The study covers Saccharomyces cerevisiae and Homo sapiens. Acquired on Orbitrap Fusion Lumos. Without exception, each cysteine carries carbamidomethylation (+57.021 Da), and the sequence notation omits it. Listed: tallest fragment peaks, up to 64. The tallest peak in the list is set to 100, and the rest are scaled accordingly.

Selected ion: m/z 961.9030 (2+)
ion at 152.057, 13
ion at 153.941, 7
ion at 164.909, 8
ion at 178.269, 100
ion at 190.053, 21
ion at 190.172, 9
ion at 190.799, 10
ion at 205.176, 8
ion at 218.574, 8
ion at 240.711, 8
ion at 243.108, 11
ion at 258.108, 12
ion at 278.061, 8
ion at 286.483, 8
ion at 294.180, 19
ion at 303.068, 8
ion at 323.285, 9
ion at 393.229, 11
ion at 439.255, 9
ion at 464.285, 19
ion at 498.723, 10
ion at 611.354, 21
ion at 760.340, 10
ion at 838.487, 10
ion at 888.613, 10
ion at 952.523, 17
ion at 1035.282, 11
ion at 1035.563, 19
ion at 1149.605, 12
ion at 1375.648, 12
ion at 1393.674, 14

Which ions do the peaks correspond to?
* 294.180 = y2
* 464.285 = y4
* 611.354 = y5
* 838.487 = y8
* 952.523 = y10
* 190.053 = b1
* 1035.563 = y11-H3PO4
* 1149.605 = y12-H3PO4
* 1393.674 = y14-H3PO4

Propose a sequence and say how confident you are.
[+42.0106]-M[+15.9949]NQEDNT[+79.9663]GGGGIFGLFK (near certain)